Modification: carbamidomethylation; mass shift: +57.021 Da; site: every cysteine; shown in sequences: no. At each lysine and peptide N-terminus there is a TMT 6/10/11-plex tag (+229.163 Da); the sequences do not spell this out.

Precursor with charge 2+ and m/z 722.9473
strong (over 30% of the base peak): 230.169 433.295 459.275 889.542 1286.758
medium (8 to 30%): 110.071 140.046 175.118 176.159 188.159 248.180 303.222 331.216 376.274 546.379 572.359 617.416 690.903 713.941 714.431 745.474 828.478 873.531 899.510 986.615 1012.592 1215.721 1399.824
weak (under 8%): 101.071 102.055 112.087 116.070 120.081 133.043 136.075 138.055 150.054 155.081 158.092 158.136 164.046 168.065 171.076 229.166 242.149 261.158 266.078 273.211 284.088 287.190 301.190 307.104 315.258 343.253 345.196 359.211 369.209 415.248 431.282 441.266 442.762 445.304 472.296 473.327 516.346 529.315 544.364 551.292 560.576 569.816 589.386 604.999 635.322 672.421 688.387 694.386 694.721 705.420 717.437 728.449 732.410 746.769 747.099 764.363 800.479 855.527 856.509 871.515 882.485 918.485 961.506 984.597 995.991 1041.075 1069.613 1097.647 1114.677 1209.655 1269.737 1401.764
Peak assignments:
| m/z | ion |
|---|---|
| 101.071 | immonium Q |
| 230.169 | whole tag |
| 242.149 | internal QL |
| 303.222 | a1 |
| 331.216 | b1 |
| 376.274 | y1 |
| 431.282 | a2 |
| 433.295 | y2 |
| 441.266 | b2-H2O |
| 459.275 | b2 |
| 544.364 | a3 |
| 546.379 | y3 |
| 572.359 | b3 |
| 617.416 | y4 |
| 713.941 | precursor-H2O++ |
| 714.431 | precursor-NH3++ |
| 728.449 | y5-NH3 |
| 745.474 | y5 |
| 800.479 | a5 |
| 828.478 | b5 |
| 856.509 | y6-NH3 |
| 871.515 | a6 |
| 873.531 | y6 |
| 882.485 | b6-NH3 |
| 899.510 | b6 |
| 984.597 | a7 |
| 986.615 | y7 |
| 1012.592 | b7 |
| 1069.613 | b8 |
| 1097.647 | y8-NH3 |
| 1114.677 | y8 |
Best hit: TQLQQAIGK
Match confidence: confident
Mods: only the fixed ones | Molecular formula: C58[13C]8H115N15[15N]2O18 | Mass error: -1.0 ppm | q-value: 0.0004 | Protein: Uncharacterized protein (NEMVEDRAFT_v1g243181, A7S6D7) | Position in protein: 134-142 | Species: Nematostella vectensis | Observed mass: 1443.880 Da | Stretches of unproven order: none

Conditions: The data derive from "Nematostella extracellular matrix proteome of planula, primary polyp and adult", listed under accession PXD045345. Material from Nematostella vectensis was analysed. The sample: material: decellularized mesoglea (extracellular matrix). Protease for the digest: trypsin. Analysis was carried out on Q Exactive.